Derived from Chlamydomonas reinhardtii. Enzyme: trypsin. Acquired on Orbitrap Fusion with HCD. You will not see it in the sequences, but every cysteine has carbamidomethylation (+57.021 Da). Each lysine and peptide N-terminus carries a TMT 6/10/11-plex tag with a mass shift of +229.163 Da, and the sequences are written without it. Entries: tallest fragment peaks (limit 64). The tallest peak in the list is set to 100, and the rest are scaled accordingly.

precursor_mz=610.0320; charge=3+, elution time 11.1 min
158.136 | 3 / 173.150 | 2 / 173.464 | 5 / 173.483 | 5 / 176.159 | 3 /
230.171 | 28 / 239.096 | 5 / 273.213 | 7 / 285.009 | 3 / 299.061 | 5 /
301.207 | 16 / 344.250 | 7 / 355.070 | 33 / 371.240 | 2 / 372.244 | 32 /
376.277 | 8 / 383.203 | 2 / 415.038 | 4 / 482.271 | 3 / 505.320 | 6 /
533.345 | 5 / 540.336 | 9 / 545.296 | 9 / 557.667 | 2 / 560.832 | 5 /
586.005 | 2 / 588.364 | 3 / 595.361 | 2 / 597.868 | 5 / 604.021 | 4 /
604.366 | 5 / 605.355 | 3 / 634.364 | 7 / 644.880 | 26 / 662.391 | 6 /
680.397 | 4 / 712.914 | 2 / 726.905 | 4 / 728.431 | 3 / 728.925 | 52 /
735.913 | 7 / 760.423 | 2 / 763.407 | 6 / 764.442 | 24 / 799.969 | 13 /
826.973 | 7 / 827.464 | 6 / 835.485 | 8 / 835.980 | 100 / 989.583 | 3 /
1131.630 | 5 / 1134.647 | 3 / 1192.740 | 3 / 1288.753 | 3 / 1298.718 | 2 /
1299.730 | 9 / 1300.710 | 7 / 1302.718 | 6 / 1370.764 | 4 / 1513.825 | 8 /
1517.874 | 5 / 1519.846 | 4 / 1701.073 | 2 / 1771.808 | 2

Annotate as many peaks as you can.
376.277 = y1 +K; 505.320 = y2 +E; 634.364 = y3 +E; 763.407 = y4 +E; 560.832 = y5²⁺ +K; 1288.753 = y7 +PA; 644.880 = y7²⁺; 680.397 = y8²⁺ +A; 728.925 = y9²⁺ +P; 764.442 = y10²⁺ +A; 301.207 = b1 +A; 372.244 = b2 +A; 540.336 = b4 +PA; 533.345 = b7²⁺ +PAK; 597.868 = b8²⁺ +E; 662.391 = b9²⁺ +E; 726.905 = b10²⁺ +E; 273.213 = a1; 344.250 = a2; 604.021 = precursor-H2O³⁺; 230.171 = whole tag

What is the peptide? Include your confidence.
AAPAPAKEEEK
Confidence: 99%

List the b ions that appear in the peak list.
b1, b2, b4, b7, b8, b9 and b10.

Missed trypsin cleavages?
1, on the C-terminal side of K7.